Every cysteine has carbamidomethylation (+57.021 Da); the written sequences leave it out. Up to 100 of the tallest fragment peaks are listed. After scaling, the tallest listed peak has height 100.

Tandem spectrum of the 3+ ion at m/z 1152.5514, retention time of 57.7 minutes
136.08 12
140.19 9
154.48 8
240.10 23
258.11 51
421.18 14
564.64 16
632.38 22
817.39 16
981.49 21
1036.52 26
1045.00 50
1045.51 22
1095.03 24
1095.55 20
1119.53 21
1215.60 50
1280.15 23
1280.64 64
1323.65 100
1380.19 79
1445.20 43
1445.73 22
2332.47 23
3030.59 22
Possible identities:
1. STSYQELSEELVQVVENSELADEQDKETVR picked at isotope +1 (0.85)
PTMs: none; Chemical formula: C144H232N38O60; Calculated monoisotopic mass: 3453.6271 Da; Bond coverage: 8 of 29; Protein match: Proton-activated chloride channel (PACC1, Q9H813); Position in protein: 7-36; Species: Homo sapiens
Fragment annotation:
* 632.38 = y5+
* 1119.53 = y9+
* 817.39 = y14++
* 1045.00 = y18++
* 1215.60 = y21++ +ELV
* 1280.15 = y22++ +E
* 1323.65 = y23++ +S
* 1380.19 = y24++ +L
* 258.11 = b3-H2O+
* 421.18 = b4-H2O+
* 136.08 = Imm-Y

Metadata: Material from Homo sapiens was analysed. The digestion used trypsin. The method of fragmentation was HCD.